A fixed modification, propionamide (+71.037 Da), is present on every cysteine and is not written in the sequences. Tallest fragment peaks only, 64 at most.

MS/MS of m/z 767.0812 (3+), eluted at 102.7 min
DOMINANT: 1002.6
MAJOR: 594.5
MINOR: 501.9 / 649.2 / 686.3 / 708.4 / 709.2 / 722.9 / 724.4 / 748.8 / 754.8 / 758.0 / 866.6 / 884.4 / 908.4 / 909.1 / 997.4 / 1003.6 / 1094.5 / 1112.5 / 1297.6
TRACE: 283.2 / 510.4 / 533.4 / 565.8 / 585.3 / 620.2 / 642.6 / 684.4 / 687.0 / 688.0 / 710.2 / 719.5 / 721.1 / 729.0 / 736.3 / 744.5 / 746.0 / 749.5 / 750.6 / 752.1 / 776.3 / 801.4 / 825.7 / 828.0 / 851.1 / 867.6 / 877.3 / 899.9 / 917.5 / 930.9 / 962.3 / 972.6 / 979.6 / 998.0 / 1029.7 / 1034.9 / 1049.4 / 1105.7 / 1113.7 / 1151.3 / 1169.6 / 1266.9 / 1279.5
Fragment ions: {"620.2": "y5", "719.5": "y6 +V", "776.3": "y7 +G", "1002.6": "y9 +PE", "501.9": "y9^2+", "565.8": "y10^2+ +K", "594.5": "y11^2+ +G", "708.4": "y13^2+ +ID", "801.4": "y15^2+ +AD", "851.1": "y16^2+ +V", "908.4": "y17^2+ +D", "972.6": "y18^2+ +K", "686.3": "y19^3+ +L", "724.4": "y20^3+ +L", "884.4": "b8", "1112.5": "b10 +ID", "1297.6": "b12 +GK", "649.2": "b12^2+", "709.2": "b20^3+", "1094.5": "b10-H2O", "899.9": "y17-NH3^2+ or y17-H2O^2+", "997.4": "b9 or b19-H2O^2+", "1003.6": "y9 M+1", "1113.7": "b10 M+1"}
Rank 1: ELLKDVADIDGKPEGVAFNIR
Chance of being right: 99%
PTMs: none | Precursor mass error: -0.1 ppm | Matched intensity: 59% | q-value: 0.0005 | Source protein: SufD family Fe-S cluster assembly protein (CPZ25_015610, A0A4V1GML2) | Species: Eubacterium maltosivorans | Precursor neutral mass: 2298.222 Da | Residues whose order the peaks leave open: A7-D8, I9-D10, P13-E14, A17-I20

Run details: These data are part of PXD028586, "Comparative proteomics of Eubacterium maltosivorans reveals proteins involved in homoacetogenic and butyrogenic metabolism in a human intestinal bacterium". The sample was obtained from Eubacterium maltosivorans. The sample: material: cells; time: late exponential phase. Proteins were digested with trypsin. Spectra from LTQ Orbitrap, fragmentation method CID. Fragment masses are of low resolution, good to about 0.5 m/z.